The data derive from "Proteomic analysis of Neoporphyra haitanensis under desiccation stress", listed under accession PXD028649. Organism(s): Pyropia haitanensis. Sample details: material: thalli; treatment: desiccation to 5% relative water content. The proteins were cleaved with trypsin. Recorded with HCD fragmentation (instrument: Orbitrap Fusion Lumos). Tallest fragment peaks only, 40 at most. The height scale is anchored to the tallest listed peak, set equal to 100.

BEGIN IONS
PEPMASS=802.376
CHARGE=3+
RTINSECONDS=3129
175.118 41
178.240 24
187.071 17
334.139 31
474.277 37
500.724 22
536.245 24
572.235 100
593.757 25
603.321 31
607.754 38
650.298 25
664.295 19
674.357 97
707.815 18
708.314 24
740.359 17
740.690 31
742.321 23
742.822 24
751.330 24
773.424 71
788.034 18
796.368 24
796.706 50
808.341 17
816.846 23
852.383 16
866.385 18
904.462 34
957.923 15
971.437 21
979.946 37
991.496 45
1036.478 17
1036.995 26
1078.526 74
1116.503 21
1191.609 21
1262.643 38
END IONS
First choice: GEFLSNTQLDALSSMVAEGNKR + a calcium ion in place of two protons (+37.947 Da) (site open)
Confidence in the match: probable
Precursor neutral mass: 2404.106 Da
Peak identities:
  175.118 y1
  474.277 y4
  603.321 y5
  674.357 y6
  773.424 y7
  904.462 y8
  991.496 y9
  1078.526 y10
  1191.609 y11
  1262.643 y12
  708.314 y13^2+
  979.946 y18^2+
  1036.478 y19^2+
  187.071 b2
  334.139 b3
  971.437 y18-NH3^2+
  796.368 parent-H2O^3+
  796.706 parent-H2O^3+ M+1